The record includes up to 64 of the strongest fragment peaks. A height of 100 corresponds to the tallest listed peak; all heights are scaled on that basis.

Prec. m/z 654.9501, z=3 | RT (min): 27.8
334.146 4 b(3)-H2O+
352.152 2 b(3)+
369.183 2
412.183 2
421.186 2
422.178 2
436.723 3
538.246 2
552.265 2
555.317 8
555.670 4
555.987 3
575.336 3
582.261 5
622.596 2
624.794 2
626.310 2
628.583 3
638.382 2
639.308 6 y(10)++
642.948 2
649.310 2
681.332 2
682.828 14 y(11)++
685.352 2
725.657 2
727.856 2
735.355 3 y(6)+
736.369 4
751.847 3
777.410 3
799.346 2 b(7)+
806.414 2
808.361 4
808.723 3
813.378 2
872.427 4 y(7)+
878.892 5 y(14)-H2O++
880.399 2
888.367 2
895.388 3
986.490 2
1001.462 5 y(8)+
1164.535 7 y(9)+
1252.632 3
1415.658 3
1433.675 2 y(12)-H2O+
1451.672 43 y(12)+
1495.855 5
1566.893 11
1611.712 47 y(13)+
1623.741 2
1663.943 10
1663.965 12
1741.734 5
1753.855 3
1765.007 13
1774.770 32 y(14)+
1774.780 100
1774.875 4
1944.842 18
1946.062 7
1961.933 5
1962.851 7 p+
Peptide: STYC[Carbamidomethyl]SSLYEHC[Carbamidomethyl]ETIGR
Match confidence: good
Modified residues: carbamidomethylation on C4 and carbamidomethylation on C11; Molecular formula: C81H123N23O30S2; Precursor mass error: +1.9 ppm; Cleavages seen: 9 of 15; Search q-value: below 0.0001; Order not shown by the fragments: S1-T2, C11-R16

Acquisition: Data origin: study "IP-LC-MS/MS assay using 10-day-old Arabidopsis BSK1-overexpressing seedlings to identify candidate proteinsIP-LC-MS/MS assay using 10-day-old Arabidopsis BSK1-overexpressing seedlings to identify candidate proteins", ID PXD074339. The analysed material came from Arabidopsis thaliana. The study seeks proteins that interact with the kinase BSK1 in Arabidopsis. The sample: material: seedlings; time: 10 days; extract: anti-GFP immunoprecipitation. Enzyme: trypsin. Recorded with CID fragmentation (instrument: timsTOF Pro).